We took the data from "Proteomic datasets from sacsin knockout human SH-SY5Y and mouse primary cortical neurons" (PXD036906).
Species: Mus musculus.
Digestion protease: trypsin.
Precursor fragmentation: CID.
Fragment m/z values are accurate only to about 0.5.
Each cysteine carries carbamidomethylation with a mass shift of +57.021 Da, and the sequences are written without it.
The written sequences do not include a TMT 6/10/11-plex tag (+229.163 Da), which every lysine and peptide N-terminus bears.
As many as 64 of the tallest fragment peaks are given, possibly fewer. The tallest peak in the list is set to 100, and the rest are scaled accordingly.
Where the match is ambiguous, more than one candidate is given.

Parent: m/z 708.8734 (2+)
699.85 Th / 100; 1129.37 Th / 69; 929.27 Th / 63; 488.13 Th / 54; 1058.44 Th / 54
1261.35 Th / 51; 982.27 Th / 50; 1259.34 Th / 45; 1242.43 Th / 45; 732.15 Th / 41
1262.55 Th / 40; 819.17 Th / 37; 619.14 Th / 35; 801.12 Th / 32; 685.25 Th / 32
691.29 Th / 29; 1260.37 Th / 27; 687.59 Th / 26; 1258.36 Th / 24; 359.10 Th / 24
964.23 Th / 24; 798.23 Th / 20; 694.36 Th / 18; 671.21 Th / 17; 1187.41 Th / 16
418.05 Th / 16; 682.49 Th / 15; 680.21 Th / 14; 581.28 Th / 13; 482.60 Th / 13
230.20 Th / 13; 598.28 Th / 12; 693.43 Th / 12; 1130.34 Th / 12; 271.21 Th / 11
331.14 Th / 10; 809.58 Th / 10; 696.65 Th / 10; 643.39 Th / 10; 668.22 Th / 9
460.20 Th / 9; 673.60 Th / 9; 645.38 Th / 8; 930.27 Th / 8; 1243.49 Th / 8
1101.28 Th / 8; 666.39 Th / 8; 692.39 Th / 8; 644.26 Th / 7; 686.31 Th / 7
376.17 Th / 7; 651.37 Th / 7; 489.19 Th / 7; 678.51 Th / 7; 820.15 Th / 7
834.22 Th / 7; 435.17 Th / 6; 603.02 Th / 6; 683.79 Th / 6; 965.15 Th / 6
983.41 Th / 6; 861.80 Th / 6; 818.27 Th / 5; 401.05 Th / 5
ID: EEMISYFLR
Estimated confidence: 99%
Mods: only the fixed ones
Formula: C62[13C]4H102N13[15N]O18S
Theoretical neutral mass: 1415.7322 Da
Matched intensity: 58%
Observed mass: 1415.732 Da
Order not fixed by the main ion series: none
Peak assignments: 435.17 y3 +FLR, 598.28 y4 +Y, 685.25 y5 +S, 798.23 y6 +I, 929.27 y7 +M, 1058.44 y8 +E, 359.10 b1 +E, 488.13 b2 +E, 619.14 b3 +M, 732.15 b4 +I, 819.17 b5 +S, 982.27 b6 +Y, 1129.37 b7 +F, 1242.43 b8 +L, 418.05 y3-NH3, 668.22 y5-NH3, 964.23 b6-H2O, 331.14 a1, 460.20 a2, 699.85 prec-H2O 2+, 489.19 b2 isotope, 686.31 y5 isotope, 820.15 b5 isotope, 930.27 y7 isotope, 965.15 b6-H2O isotope, 983.41 b6 isotope, 1130.34 b7 isotope, 1243.49 b8 isotope